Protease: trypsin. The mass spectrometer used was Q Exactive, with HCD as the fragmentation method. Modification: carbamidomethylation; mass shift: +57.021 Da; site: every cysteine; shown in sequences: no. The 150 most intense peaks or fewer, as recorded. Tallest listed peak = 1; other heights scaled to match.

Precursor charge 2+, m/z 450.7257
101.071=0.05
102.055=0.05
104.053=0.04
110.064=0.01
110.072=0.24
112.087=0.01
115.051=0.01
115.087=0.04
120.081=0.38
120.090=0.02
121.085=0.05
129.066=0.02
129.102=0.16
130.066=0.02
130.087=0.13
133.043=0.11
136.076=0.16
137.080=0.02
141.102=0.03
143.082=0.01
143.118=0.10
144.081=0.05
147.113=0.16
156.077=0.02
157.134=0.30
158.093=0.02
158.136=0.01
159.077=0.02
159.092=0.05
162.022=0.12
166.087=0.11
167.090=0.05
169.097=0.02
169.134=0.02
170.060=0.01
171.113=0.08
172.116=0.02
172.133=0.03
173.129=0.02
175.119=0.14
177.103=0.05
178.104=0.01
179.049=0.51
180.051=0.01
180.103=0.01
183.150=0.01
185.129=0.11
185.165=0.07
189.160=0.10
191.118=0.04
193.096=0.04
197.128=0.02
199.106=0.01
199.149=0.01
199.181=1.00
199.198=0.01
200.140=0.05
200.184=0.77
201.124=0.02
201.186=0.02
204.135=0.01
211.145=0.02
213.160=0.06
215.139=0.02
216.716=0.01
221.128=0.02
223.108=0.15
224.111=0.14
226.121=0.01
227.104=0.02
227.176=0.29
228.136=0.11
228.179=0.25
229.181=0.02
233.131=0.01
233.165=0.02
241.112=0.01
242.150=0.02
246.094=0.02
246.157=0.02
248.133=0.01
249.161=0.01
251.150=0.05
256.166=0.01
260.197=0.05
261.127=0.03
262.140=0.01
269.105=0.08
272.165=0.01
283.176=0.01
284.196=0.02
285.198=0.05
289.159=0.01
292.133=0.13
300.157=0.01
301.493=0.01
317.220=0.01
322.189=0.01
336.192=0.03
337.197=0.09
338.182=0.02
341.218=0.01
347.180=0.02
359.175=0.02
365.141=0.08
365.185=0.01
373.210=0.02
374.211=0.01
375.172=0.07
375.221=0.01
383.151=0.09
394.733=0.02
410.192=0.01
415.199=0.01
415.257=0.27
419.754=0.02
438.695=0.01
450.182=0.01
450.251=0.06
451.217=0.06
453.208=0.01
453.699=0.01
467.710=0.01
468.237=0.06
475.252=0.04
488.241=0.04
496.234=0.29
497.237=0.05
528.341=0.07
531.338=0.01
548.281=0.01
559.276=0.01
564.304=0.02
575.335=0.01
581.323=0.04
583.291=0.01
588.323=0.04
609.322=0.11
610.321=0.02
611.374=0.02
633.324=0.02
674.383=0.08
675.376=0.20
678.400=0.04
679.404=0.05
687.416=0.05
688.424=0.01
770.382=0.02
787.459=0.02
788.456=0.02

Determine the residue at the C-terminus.
Cysteine (C)

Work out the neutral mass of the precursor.
It is 899.437 Da, since (m/z − 1.00728) × 2 gives that value.

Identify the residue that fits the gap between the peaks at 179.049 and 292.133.
The spacing comes out at 113.084. That corresponds to leucine or isoleucine (L/I), residue mass 113.084.

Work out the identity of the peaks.
179.049,y1 +C
292.133,y2 +L
269.105,b2 +HM
383.151,b3 +N
496.234,b4 +L
609.322,b5 +I
365.141,b3-H2O
241.112,a2
468.237,a4
581.323,a5
104.053,immonium M
110.072,immonium H
133.043,immonium C(cam)
180.051,y1 iso1
497.237,b4 iso1
610.321,b5 iso1

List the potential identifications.
HMNLILC
ID confidence: 95%

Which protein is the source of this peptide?
Small nuclear ribonucleoprotein-associated protein B' (SNRPB, Q9PV94, Gallus gallus), residues 37 to 43 (shared; other genes: 22).

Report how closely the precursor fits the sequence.
The error is +1.2 ppm relative to the theoretical m/z of 450.7251.

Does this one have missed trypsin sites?
No missed cleavages.

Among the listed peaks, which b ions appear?
b2, b3, b4 and b5.